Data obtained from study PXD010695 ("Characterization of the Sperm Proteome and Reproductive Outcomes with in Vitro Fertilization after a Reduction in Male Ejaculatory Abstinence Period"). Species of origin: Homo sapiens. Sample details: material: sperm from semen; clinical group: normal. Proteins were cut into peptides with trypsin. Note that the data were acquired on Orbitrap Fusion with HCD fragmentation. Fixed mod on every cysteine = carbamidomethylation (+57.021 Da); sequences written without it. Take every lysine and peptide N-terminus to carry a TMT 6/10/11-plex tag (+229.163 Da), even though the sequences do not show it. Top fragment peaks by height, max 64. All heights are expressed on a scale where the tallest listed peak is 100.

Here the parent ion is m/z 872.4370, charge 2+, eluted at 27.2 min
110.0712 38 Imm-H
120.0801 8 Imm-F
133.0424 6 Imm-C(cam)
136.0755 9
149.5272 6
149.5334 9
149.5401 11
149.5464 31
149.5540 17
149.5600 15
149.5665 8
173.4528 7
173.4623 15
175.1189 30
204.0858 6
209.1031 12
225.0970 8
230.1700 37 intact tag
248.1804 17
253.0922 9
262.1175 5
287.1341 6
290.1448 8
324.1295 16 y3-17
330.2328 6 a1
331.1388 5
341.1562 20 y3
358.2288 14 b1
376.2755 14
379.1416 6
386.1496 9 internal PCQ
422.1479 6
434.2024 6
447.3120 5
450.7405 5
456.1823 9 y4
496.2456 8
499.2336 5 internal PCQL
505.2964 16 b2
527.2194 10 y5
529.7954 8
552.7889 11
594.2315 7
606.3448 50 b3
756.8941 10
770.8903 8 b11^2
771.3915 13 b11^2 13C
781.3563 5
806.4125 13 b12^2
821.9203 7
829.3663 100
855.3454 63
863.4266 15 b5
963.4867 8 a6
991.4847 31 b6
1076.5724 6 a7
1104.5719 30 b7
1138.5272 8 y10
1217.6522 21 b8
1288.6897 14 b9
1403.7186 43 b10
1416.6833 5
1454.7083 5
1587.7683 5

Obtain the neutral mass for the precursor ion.
Computed: 1742.859 Da. Method: (m/z − 1.00728) × 2.

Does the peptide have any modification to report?
Negative.

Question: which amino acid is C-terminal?
Asparagine, symbol N.

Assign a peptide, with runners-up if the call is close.
1) QFTPCQLLADHAN (0.99)

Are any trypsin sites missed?
Missed sites: 0.